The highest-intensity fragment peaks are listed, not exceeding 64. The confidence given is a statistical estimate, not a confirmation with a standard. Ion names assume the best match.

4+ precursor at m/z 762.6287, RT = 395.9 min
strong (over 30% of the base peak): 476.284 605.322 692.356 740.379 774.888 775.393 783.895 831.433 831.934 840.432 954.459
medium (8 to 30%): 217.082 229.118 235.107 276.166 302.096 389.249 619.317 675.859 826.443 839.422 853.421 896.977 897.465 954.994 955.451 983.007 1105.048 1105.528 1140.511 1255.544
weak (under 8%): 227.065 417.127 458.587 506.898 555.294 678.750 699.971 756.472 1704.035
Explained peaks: int. ES at 217.082, int. VE at 229.118, int. FS at 235.107, y2 at 276.166, int. DGE at 302.096, y3 at 389.249, int. DGED at 417.127, y4 at 476.284, y5 at 605.322, b11²⁺ at 619.317, b12²⁺ at 675.859, y6 at 692.356, b13²⁺ at 740.379, b14-H2O²⁺ at 774.888, b14-NH3²⁺ at 775.393, b14²⁺ at 783.895, b15-H2O²⁺ at 831.433, b15-NH3²⁺ at 831.934, y7 at 839.422, b15²⁺ at 840.432, b8 at 853.421, b16²⁺ at 896.977, y8 at 954.459, b18²⁺ at 983.007, b20²⁺ at 1105.048, y10 at 1140.511, y11 at 1255.544
Top candidate: ALSSQHQTRVEIESLLDGEDFSESLTR (0.99)
Chemical formula: C128H207N37O49; Monoisotopic mass: 3046.4843 Da; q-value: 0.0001; Source protein: Endoplasmic reticulum chaperone BIP (TRIADDRAFT_63625, B3RNC0); Residues: 299-325; Precursor neutral mass: 3046.486 Da; Order not shown by the fragments: A1-T8, R9-E11, T26-R27

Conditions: The sample material stems from Trichoplax sp. H2. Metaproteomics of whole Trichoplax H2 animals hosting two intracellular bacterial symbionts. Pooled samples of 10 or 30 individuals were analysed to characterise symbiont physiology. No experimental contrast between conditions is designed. The sample: material: whole animals. Cleaved with trypsin. Data were collected with HCD fragmentation on Q Exactive.